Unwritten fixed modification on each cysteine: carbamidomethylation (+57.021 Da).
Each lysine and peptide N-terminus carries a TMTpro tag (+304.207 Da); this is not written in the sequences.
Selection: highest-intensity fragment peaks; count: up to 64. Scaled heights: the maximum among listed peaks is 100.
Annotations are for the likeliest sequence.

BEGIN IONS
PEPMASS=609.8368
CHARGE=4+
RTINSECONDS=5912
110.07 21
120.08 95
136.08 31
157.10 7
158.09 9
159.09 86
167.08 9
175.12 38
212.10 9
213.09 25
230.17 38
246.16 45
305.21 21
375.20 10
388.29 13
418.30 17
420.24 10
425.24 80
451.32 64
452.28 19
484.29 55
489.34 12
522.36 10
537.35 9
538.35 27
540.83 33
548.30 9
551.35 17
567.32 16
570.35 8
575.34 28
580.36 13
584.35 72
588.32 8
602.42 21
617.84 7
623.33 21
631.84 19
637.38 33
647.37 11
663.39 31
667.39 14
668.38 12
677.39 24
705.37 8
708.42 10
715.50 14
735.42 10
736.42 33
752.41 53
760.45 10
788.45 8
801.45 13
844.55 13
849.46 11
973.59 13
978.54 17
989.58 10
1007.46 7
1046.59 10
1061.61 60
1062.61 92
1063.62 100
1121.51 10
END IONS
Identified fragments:
- 451.32: y1 +K
- 580.36: y2 +E
- 637.38: y3 +G
- 752.41: y4 +N[+0.9840]
- 849.46: y5 +P
- 425.24: y5++
- 420.24: b1 +D
- 484.29: b3++ +KD
- 540.83: b4++ +I
- 584.35: b5++ +S
- 677.39: b6++ +W
- 1063.62: b4-NH3
- 575.34: b5-H2O++
- 668.38: b6-H2O++
- 213.09: int PN[+0.9840]
- 120.08: F immonium
- 159.09: W immonium
- 305.21: tag ion
Candidates:
- DKDISWFSPN[+0.9840]GEK (0.99)
Modifications: deamidation on N10
Elemental formula: C92[13C]21H173N19[15N]6O33
Theoretical neutral mass: 2435.3154 Da
Error: +1.1 ppm
Explained intensity: 49%
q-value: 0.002
Protein: Neural cell adhesion molecule 1 (NCAM1, P13591)
Protein positions: 49-61
Taxon: Homo sapiens
Precursor neutral mass: 2435.318 Da
Residues the ladder does not order: K2-D3, F7-S8

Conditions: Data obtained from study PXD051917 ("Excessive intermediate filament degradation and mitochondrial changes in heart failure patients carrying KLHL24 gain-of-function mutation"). The sample derives from Homo sapiens. The digesting enzyme was trypsin. Spectra from Orbitrap Exploris 480, fragmentation method HCD.